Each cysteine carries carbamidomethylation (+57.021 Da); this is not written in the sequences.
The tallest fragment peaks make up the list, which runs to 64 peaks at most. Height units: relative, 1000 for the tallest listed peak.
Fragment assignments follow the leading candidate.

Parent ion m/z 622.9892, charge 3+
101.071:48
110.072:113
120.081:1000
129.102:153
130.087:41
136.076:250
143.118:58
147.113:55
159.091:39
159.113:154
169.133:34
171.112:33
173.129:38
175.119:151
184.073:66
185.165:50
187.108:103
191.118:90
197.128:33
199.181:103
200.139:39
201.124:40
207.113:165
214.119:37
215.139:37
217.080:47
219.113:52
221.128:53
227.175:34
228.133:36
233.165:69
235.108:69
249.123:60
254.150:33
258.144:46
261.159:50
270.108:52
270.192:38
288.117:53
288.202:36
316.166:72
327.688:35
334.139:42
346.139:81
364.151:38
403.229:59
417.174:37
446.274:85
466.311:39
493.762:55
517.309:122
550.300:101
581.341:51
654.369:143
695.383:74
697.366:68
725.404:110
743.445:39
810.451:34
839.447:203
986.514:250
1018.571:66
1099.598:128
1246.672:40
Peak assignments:
- y1 +R, 175.119
- y2 +I, 288.202
- y4 +SA, 446.274
- y5 +A, 517.309
- y6 +H, 654.369
- y6^2+, 327.688
- y7 +A, 725.404
- y8 +N, 839.447
- y9 +F, 986.514
- y9^2+, 493.762
- y10 +L, 1099.598
- y10^2+, 550.300
- y11 +F, 1246.672
- b2 +VS, 187.108
- y2-H2O, 270.192
- b3-H2O, 316.166
- a2, 159.113
- int. FA-CO, 191.118
- int. SF-CO, 207.113
- int. DT, 217.080
- int. FA, 219.113
- int. TF-CO, 221.128
- int. FL-CO, 233.165
- int. SF, 235.108
- int. TF, 249.123
- int. FL, 261.159
- int. ADT-H2O, 270.108
- int. ADT, 288.117
- int. FAD, 334.139
- int. DTF-H2O, 346.139
- int. DTF, 364.151
- H immonium, 110.072
- F immonium, 120.081
Top hit: VSFADTFLFNAHASAIR
Match confidence: near certain
Mods: none
Calculated mass: 1865.9424 Da
Precursor error: +1.8 ppm
Intensity explained: 69%
Backbone bonds with an ion: 11 of 16
Taxon: Neurospora crassa
Observed mass: 1865.946 Da

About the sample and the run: In terms of species, the sample is from Neurospora crassa. Experimental condition: strain: FGSC 2489; genotype: wild type; medium: Vogel's salts, pre-grown on 2% sucrose; treatment: glucomannodextrins; dose: 2 mM; time: 2 minute. Enzyme: trypsin. Tandem mass spectra were obtained on Q Exactive.